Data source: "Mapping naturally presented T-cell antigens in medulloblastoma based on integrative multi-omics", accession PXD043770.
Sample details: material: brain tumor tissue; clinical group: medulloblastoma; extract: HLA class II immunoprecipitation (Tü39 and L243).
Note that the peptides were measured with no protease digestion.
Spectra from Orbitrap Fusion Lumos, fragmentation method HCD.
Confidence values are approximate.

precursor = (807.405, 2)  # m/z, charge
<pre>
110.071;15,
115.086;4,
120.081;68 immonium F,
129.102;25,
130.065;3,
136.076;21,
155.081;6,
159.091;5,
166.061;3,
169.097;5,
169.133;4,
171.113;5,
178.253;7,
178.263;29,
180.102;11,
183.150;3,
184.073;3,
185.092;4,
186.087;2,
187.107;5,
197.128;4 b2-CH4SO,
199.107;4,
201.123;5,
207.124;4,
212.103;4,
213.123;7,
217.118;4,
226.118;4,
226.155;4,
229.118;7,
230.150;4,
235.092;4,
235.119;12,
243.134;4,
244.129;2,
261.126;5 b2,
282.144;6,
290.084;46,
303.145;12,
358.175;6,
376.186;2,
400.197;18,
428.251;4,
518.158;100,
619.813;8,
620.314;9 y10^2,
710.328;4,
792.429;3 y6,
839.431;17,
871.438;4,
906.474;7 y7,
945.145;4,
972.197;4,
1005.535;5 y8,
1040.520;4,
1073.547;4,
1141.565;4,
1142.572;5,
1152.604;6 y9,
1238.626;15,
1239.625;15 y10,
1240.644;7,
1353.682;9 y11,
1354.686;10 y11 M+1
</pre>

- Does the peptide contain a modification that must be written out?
  Yes. What should be reported: oxidation on M2.

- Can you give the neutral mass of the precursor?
  That works out to 1612.795 Da: (m/z − 1.00728) × 2.

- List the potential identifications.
  IM(ox)NSFVNDIFERI - firm